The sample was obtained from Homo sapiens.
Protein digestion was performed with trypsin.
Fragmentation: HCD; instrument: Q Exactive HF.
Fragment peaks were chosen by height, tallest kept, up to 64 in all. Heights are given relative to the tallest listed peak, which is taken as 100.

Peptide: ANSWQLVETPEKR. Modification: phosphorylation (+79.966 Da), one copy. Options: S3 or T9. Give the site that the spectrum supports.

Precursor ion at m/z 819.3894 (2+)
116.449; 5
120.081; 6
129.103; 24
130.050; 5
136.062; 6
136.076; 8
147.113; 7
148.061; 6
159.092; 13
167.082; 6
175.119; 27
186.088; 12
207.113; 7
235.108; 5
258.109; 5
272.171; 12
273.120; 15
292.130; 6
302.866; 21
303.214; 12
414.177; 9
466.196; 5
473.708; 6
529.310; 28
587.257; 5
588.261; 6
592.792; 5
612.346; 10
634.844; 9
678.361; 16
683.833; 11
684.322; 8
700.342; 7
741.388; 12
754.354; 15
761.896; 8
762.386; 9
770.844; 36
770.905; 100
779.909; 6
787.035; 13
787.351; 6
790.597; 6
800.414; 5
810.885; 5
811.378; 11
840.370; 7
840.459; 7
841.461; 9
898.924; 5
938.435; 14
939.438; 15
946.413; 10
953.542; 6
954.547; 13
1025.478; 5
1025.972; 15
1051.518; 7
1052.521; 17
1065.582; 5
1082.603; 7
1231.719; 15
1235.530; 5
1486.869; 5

It is on T9, making the peptide ANSWQLVET(+79.97)PEKR. T9, not S3, is consistent with b3 at 273.120, b6 at 700.342 and y7 at 938.435.

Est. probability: 99%
Ions assigned:
159.092: imm. W
175.119: y1
186.088: b2
273.120: b3
303.214: y2
529.310: y4
587.257: b5
612.346: y5-H3PO4
700.342: b6
741.388: y6-H3PO4
840.459: y7-H3PO4
938.435: y7
939.438: y7 iso1
953.542: y8-H3PO4
1051.518: y8